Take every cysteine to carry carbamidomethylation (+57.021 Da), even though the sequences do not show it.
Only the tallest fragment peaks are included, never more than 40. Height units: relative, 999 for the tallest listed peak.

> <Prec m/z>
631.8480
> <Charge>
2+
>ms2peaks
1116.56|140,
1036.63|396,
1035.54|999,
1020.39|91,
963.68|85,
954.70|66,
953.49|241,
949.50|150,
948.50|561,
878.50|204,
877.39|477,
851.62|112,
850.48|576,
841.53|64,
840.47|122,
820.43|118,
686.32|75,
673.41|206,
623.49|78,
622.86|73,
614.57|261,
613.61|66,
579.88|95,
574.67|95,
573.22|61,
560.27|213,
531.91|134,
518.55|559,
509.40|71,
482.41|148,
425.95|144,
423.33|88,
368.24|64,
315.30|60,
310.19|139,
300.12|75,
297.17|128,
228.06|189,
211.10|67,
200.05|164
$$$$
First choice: NLSAGFIHIYK
Posterior probability: 99%
Other possibilities: none
PTMs: none; Chemical formula: C60H91N15O15; Monoisotopic mass: 1261.6819 Da; Share of listed intensity explained: 75%; Backbone bonds with an ion: 10 of 10; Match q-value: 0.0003; Neutral mass: 1261.681 Da; Residues the ladder does not order: none
Explained peaks: 1035.54 -> y9; 948.50 -> y8; 518.55 -> y9++; 877.39 -> y7; 1036.63 -> y9 isotope; 953.49 -> b9; 560.27 -> y4; 673.41 -> y5; 878.50 -> y7 isotope; 228.06 -> b2; 200.05 -> a2; 949.50 -> y8 isotope; 1116.56 -> b10; 310.19 -> y2; 297.17 -> b3-H2O; 840.47 -> b8; 820.43 -> y6; 574.67 -> y10++; 423.33 -> y3; 686.32 -> b7-NH3; 622.86 -> precursor-H2O++; 509.40 -> y9-H2O++; 211.10 -> b2-NH3; 841.53 -> b8 isotope; 368.24 -> b4-H2O; 573.22 -> b6-NH3; 315.30 -> b3

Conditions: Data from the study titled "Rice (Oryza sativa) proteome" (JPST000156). Sample origin: Oryza sativa. The sample: material: undifferentiated cultured cells; extract: tryptic digest. The protease used was trypsin. Spectra from LTQ Orbitrap. Fragment masses are of low resolution, good to about 0.5 m/z.